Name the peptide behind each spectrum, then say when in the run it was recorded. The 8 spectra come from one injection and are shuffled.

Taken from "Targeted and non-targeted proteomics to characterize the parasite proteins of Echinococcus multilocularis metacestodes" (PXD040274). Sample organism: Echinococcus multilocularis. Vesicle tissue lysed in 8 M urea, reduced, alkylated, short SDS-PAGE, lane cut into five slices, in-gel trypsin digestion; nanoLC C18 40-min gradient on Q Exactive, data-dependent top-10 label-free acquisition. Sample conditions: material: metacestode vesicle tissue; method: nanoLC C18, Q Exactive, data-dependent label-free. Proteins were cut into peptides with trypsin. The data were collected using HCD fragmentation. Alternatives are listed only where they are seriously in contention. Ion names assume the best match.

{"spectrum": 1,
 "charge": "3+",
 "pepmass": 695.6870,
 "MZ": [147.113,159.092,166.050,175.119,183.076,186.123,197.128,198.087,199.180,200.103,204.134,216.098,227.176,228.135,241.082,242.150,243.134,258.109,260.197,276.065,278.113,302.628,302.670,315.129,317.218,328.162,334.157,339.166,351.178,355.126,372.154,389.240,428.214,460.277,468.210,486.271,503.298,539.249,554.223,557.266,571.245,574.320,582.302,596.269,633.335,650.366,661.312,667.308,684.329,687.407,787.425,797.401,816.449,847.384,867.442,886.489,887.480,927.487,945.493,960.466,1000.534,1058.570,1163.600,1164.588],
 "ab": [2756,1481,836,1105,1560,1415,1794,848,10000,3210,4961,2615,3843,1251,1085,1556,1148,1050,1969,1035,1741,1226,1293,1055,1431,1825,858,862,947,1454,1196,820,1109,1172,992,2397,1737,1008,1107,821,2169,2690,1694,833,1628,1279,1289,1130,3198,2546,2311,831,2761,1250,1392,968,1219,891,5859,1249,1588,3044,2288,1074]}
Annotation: 147.113 (y1 +K), 260.197 (y2 +I), 389.240 (y3 +E), 460.277 (y4 +A), 574.320 (y5 +N), 687.407 (y6 +L), 816.449 (y7 +E), 945.493 (y8 +E), 1058.570 (y9 +I), 200.103 (b2 +AQ), 328.162 (b3 +Q), 571.245 (b5 +EN), 684.329 (b6 +L), 927.487 (y8-H2O), 183.076 (b2-NH3), 554.223 (b5-NH3), 667.308 (b6-NH3), 315.129 (internal NAE), 372.154 (internal QEN), 428.214 (internal ELNA)
Top candidate: AQQENLQSQIEELNAEIK
Assignment confidence: 0.99
Retention time: 38.2 min

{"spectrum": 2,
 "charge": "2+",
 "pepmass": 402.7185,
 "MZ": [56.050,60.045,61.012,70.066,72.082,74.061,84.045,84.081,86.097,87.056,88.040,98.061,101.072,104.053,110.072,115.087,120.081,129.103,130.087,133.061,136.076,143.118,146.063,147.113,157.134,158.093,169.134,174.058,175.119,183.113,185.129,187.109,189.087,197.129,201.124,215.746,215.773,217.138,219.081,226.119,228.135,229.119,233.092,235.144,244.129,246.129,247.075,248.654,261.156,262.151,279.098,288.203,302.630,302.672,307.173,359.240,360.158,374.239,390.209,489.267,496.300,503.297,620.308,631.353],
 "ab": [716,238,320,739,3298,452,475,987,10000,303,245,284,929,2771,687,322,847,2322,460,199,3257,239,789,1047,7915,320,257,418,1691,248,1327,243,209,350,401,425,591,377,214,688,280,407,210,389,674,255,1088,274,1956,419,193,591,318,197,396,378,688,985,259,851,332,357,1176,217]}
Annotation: 147.113 (y1 +K), 261.156 (y2 +N), 374.239 (y3 +L), 489.267 (y4 +D), 620.308 (y5 +M), 185.129 (b2 +AL), 129.103 (y1-H2O), 130.087 (y1-NH3), 244.129 (y2-NH3), 157.134 (a2), 201.124 (internal DL-CO), 219.081 (internal MD-CO), 228.135 (internal LN), 229.119 (internal DL), 247.075 (internal MD), 360.158 (internal LMD), 84.081 (imm(K-NH3)), 86.097 (imm(L/I)), 87.056 (imm(N)), 88.040 (imm(D)), 104.053 (imm(M))
Top candidate: ALMDLNK
Assignment confidence: 0.99
Retention time: 21.9 min

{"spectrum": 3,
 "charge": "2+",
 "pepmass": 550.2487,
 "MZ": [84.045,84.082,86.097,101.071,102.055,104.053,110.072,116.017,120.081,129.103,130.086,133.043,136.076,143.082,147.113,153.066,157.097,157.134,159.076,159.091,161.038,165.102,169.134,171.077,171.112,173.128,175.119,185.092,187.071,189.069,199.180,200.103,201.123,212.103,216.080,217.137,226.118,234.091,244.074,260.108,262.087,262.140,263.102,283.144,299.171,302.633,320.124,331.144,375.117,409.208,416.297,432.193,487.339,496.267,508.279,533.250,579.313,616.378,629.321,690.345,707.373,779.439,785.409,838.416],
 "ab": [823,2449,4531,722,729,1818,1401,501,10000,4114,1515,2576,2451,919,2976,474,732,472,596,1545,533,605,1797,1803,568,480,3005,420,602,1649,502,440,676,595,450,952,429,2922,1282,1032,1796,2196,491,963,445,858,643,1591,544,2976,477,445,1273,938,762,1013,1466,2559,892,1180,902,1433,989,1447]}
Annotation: 147.113 (y1 +K), 262.140 (y2 +D), 409.208 (y3 +F), 508.279 (y4 +V), 579.313 (y5 +A), 707.373 (y6 +Q), 838.416 (y7 +M), 262.087 (b2 +C(+57.02)T), 129.103 (y1-H2O), 130.086 (y1-NH3), 690.345 (y6-NH3), 244.074 (b2-H2O), 375.117 (b3-H2O), 133.043 (a1), 234.091 (a2), 171.112 (internal AV), 200.103 (internal QA), 260.108 (internal MQ), 263.102 (internal FD), 299.171 (internal QAV), 331.144 (internal MQA), 432.193 (internal TMQA), 84.045 (imm(Q-NH3)), 84.082 (imm(K-NH3)), 101.071 (imm(Q)), 104.053 (imm(M)), 120.081 (imm(F))
Top candidate: C(+57.02)TMQAVFDK
Assignment confidence: 0.99
Retention time: 24.2 min

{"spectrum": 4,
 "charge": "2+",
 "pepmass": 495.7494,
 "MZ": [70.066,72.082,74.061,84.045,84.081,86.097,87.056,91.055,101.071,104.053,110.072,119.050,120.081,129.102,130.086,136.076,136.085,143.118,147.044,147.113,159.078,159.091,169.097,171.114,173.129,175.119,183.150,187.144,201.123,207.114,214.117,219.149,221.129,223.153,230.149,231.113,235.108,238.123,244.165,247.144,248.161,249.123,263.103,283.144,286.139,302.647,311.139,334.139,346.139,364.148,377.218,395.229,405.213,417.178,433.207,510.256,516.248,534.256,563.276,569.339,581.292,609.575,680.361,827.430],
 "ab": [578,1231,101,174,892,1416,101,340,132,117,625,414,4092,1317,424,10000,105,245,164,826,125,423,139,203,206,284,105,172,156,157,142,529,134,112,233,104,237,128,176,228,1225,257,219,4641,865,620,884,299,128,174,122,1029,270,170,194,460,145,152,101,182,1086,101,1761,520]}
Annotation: 147.113 (y1 +K), 248.161 (y2 +T), 395.229 (y3 +F), 510.256 (y4 +D), 581.292 (y5 +A), 680.361 (y6 +V), 827.430 (y7 +F), 311.139 (b2 +YF), 129.102 (y1-H2O), 130.086 (y1-NH3), 230.149 (y2-H2O), 377.218 (y3-H2O), 405.213 (y7-H2O++), 283.144 (a2), 143.118 (internal VA-CO), 171.114 (internal VA), 219.149 (internal FV-CO), 221.129 (internal FT-CO), 231.113 (internal FT-H2O), 235.108 (internal DF-CO), 247.144 (internal FV), 249.123 (internal FT), 263.103 (internal DF), 286.139 (internal VAD), 334.139 (internal ADF), 346.139 (internal DFT-H2O), 364.148 (internal DFT), 433.207 (internal FVAD), 72.082 (imm(V)), 74.061 (imm(T)), 84.081 (imm(K-NH3)), 120.081 (imm(F)), 136.076 (imm(Y))
Top candidate: YFVADFTK
Assignment confidence: 0.99
Retention time: 29.7 min

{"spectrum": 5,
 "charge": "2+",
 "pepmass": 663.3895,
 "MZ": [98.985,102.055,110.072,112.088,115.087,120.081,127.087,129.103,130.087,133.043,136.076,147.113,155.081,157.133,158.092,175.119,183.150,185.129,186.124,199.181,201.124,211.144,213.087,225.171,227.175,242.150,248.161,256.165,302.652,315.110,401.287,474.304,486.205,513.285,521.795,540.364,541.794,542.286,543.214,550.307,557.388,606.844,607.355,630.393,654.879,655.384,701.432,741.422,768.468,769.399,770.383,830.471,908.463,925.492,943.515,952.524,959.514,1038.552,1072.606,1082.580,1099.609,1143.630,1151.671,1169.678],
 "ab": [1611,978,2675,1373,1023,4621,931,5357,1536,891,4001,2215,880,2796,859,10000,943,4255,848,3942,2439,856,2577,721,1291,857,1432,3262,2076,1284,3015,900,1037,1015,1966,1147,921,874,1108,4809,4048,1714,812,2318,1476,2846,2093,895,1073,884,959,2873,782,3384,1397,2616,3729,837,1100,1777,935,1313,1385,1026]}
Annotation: 175.119 (y1 +R), 557.388 (y4 +ILR), 521.795 (y8++), 1099.609 (y9 +G), 550.307 (y9++), 606.844 (y10++ +L), 227.175 (b2 +LL), 769.399 (b7), 1151.671 (b10 +ILR), 158.092 (y1-NH3), 540.364 (y4-NH3), 655.384 (y5-NH3), 768.468 (y6-NH3), 513.285 (y8-NH3++), 1082.580 (y9-NH3), 541.794 (y9-NH3++), 199.181 (a2), 654.879 (precursor-NH3++), 315.110 (internal GPC(+57.02)), 486.205 (internal PC(+57.02)LD), 112.088 (imm(R-NH3)), 133.043 (imm(C(cam)))
Top candidate: LLGPC(+57.02)LDILRR
Assignment confidence: 0.99
Retention time: 34.8 min

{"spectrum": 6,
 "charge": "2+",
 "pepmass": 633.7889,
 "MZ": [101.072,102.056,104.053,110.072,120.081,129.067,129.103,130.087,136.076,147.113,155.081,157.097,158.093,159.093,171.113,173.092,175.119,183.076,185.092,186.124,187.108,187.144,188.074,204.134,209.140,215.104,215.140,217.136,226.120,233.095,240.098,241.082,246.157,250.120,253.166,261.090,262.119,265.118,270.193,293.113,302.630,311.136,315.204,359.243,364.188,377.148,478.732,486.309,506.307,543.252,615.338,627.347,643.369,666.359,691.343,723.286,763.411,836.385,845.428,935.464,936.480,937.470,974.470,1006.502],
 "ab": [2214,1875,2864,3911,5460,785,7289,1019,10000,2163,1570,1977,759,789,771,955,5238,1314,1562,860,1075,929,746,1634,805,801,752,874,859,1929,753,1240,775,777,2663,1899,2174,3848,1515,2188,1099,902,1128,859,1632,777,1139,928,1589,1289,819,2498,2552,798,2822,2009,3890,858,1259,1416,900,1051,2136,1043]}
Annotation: 175.119 (y1 +R), 246.157 (y2 +A), 359.243 (y3 +L), 506.307 (y4 +F), 643.369 (y5 +H), 845.428 (y7 +SD), 974.470 (y8 +E), 293.113 (b2 +YE), 158.093 (y1-NH3), 478.732 (y8-H2O++), 543.252 (y9-H2O++), 265.118 (a2), 102.056 (imm(E)), 110.072 (imm(H)), 120.081 (imm(F)), 136.076 (imm(Y))
Top candidate: YEESDHFLAR
Assignment confidence: 0.99
Retention time: 21.1 min

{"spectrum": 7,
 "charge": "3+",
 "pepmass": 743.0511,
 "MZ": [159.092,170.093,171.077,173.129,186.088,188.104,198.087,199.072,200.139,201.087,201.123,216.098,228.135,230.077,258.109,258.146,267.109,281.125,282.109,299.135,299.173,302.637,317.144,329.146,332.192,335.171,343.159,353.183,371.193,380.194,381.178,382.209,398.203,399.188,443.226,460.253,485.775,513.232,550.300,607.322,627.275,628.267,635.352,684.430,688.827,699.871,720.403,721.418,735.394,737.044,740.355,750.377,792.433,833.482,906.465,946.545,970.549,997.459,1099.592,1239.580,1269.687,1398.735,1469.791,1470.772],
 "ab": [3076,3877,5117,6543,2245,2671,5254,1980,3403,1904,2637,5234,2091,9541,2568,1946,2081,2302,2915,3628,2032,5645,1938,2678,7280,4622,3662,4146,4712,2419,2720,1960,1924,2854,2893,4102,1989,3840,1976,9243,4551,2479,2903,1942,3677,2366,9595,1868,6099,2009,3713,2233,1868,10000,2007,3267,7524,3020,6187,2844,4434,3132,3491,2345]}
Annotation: 332.192 (y3 +GQK), 460.253 (y4 +Q), 607.322 (y5 +F), 720.403 (y6 +L), 833.482 (y7 +L), 970.549 (y8 +H), 485.775 (y8++), 1099.592 (y9 +E), 550.300 (y9++), 1269.687 (y11 +GI), 635.352 (y11++), 1398.735 (y12 +E), 699.871 (y12++), 1469.791 (y13 +A), 735.394 (y13++), 906.465 (y16++ +DNI), 216.098 (b2 +QS), 317.144 (b3 +T), 258.146 (y2-NH3), 443.226 (y4-NH3), 198.087 (b2-H2O), 199.072 (b2-NH3), 299.135 (b3-H2O), 398.203 (b4-H2O), 399.188 (b4-NH3), 513.232 (b5-H2O), 627.275 (b6-H2O), 628.267 (b6-NH3), 740.355 (b7-H2O), 997.459 (b10-H2O), 1239.580 (b12-H2O), 688.827 (b13-H2O++), 188.104 (a2), 737.044 (precursor-H2O+++), 173.129 (internal TV-CO), 186.088 (internal QG), 200.139 (internal NI-CO), 201.087 (internal AE), 201.123 (internal TV), 228.135 (internal NI), 230.077 (internal DN), 258.109 (internal AEG), 267.109 (internal EH), 299.173 (internal NIA), 329.146 (internal VDN), 343.159 (internal DNI), 371.193 (internal IAEG), 380.194 (internal IEH)
Top candidate: QSTVDNIAEGIEHLLFQGQK
Assignment confidence: 0.99
Retention time: 50.1 min

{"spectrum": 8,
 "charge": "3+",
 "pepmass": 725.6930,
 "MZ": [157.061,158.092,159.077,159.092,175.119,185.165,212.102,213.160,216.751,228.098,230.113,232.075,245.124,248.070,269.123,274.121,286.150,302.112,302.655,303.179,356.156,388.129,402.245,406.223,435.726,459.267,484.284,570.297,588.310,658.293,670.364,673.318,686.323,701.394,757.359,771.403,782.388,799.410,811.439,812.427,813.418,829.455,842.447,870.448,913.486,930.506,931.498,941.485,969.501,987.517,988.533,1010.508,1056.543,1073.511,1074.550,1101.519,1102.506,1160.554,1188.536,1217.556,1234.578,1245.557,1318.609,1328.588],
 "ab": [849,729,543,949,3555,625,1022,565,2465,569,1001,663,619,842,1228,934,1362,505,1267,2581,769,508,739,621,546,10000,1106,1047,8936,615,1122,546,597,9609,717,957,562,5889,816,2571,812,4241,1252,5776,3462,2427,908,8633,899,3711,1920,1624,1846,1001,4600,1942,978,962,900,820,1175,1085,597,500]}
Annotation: 175.119 (y1 +R), 303.179 (y2 +Q), 402.245 (y3 +V), 459.267 (y4 +G), 588.310 (y5 +E), 701.394 (y6 +L), 829.455 (y7 +Q), 930.506 (y8 +T), 987.517 (y9 +G), 1074.550 (y10 +S), 1234.578 (y11 +C(+57.02)), 213.160 (b2 +LV), 484.284 (b4 +RD), 670.364 (b5 +W), 799.410 (b6 +E), 870.448 (b7 +A), 435.726 (b7++), 941.485 (b8 +A), 1101.519 (b9 +C(+57.02)), 1188.536 (b10 +S), 1245.557 (b11 +G), 158.092 (y1-NH3), 286.150 (y2-NH3), 570.297 (y5-H2O), 811.439 (y7-H2O), 812.427 (y7-NH3), 406.223 (y7-H2O++), 913.486 (y8-NH3), 969.501 (y9-H2O), 1056.543 (y10-H2O), 1217.556 (y11-NH3), 782.388 (b6-NH3), 1328.588 (b12-H2O), 185.165 (a2), 842.447 (a7), 1160.554 (a10), 159.077 (internal GT), 212.102 (internal TQ-H2O), 230.113 (internal TQ), 232.075 (internal AC(+57.02)), 248.070 (internal C(+57.02)S), 274.121 (internal DW-CO), 302.112 (internal DW), 159.092 (imm(W))
Top candidate: LVRDWEAAC(+57.02)SGTQLEGVQR
Assignment confidence: 0.99
Retention time: 28.0 min